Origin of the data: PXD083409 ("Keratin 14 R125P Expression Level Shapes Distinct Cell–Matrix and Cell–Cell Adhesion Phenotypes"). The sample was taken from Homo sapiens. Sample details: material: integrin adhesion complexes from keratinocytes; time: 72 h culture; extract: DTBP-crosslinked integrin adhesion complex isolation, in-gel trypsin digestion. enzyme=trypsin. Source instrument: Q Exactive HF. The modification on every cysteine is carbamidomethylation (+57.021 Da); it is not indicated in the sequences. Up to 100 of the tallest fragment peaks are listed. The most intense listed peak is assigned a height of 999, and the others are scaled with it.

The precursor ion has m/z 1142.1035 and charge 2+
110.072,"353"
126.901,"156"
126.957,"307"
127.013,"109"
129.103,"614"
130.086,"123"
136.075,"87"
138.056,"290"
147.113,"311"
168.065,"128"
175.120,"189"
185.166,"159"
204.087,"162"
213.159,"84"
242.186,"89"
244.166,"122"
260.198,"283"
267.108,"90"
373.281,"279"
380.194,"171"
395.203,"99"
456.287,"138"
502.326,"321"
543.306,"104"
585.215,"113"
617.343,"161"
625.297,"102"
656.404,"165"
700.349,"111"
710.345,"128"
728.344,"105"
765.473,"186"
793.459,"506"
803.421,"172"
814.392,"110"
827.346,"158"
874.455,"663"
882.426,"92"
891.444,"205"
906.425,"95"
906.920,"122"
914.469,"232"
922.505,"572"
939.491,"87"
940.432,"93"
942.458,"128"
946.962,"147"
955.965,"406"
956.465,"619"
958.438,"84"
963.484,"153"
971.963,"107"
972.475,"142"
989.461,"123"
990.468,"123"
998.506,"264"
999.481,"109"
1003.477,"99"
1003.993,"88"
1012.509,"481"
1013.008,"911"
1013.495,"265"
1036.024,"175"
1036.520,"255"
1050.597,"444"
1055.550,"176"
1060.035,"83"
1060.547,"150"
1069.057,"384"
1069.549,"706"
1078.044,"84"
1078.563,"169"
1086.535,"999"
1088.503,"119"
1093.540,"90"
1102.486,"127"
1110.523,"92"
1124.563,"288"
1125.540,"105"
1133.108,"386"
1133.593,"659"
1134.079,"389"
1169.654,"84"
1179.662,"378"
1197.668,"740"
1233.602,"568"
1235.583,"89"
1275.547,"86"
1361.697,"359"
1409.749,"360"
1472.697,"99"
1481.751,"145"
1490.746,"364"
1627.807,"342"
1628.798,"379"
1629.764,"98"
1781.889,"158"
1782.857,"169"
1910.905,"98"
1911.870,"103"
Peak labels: 147.113 [y1 +K]; 260.198 [y2 +L]; 373.281 [y3 +L]; 502.326 [y4 +E]; 617.343 [y5 +D]; 803.421 [y7 +GE]; 874.455 [y8 +A]; 1086.535 [y10 +PD]; 1233.602 [y11 +F]; 1361.697 [y12 +K]; 1490.746 [y13 +E]; 1627.807 [y14 +H]; 814.392 [y14^2]; 914.469 [y16^2 +SL]; 971.963 [y17^2 +D]; 1036.024 [y18^2 +K]; 213.159 [b2 +VL]; 456.287 [b4 +KD]; 656.404 [b6 +SL]; 793.459 [b7 +H]; 922.505 [b8 +E]; 1050.597 [b9 +K]; 1197.668 [b10 +F]; 1409.749 [b12 +PD]; 1781.889 [b16]; 891.444 [b16^2]; 1910.905 [b17 +E]; 955.965 [b17^2]; 1012.509 [b18^2 +L]; 1069.057 [b19^2 +L]; 129.103 [y1-H2O]; 130.086 [y1-NH3]; 242.186 [y2-H2O]; 1179.662 [b10-H2O]; 882.426 [b16-H2O^2]; 946.962 [b17-H2O^2]; 1003.993 [b18-NH3^2]; 1060.035 [b19-H2O^2]; 1060.547 [b19-NH3^2]; 185.166 [a2]; 1133.108 [precursor-H2O^2]; 1133.593 [precursor-NH3^2]; 267.108 [internal-HE]; 380.194 [internal-LHE]; 395.203 [internal-HEK]; 585.215 [internal-PDAGED]; 110.072 [imm. H]; 956.465 [b17^2 13C]; 1013.008 [b18^2 13C]; 1036.520 [y18^2 13C]; 1628.798 [y14 13C]
Suggested sequence: VLKDSLHEKFPDAGEDELLK, probability 99%
Molecular formula: C102H163N25O34 | Error: +5.7 ppm | Share of listed intensity explained: 68% | Backbone bonds with an ion: 15 of 19 | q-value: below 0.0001 | Protein match: Ras GTPase-activating-like protein IQGAP1 (IQGAP1, P46940) | Position in protein: 1166-1185 | Measured neutral mass: 2282.192 Da | Order not shown by the fragments: V1-L2, S5-L6, P11-D12, G14-E15